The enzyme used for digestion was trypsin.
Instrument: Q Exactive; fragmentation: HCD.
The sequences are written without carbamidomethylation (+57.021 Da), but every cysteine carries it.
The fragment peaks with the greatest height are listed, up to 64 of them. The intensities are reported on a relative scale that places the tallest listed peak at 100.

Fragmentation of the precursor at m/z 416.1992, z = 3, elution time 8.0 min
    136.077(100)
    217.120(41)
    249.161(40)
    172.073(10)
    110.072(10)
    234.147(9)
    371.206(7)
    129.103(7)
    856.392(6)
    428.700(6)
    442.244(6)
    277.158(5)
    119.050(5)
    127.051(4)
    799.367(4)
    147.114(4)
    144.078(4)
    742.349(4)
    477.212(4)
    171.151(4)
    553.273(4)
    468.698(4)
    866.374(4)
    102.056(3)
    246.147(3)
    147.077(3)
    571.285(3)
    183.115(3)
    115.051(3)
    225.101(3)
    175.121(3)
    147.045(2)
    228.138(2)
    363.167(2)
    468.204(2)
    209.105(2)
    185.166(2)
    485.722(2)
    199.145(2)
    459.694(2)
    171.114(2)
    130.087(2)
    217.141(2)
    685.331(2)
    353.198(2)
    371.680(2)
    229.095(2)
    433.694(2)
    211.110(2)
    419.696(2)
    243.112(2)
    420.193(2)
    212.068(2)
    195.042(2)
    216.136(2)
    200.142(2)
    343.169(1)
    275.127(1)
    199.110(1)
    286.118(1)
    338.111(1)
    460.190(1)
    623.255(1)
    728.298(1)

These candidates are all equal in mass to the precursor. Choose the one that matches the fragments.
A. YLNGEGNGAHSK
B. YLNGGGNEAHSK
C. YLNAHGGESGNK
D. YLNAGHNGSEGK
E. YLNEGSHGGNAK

YLNGGGNEAHSK, listed as B.

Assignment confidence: very strong, 99%
Annotated peaks: Y immonium = 136.077, y2-NH3 = 217.120, a2 = 249.161, int NG = 172.073, H immonium = 110.072, y2 = 234.147, y3 = 371.206, y1-H2O = 129.103, y9 = 856.392, y9++ = 428.700, y4 = 442.244, b2 = 277.158, y8 = 799.367, y1 = 147.114, int NG-CO = 144.078, y7 = 742.349, y10-NH3++ = 477.212, y5-H2O = 553.273, E immonium = 102.056, y5 = 571.285, int GG = 115.051, int HS = 225.101, y7-NH3++ = 363.167, int AH = 209.105, y10++ = 485.722, y1-NH3 = 130.087, y6 = 685.331, y3-H2O = 353.198, y7++ = 371.680, int NGG = 229.095, y9-H2O++ = 419.696, y9-NH3++ = 420.193, y2-H2O = 216.136, y6++ = 343.169, int NGGG = 286.118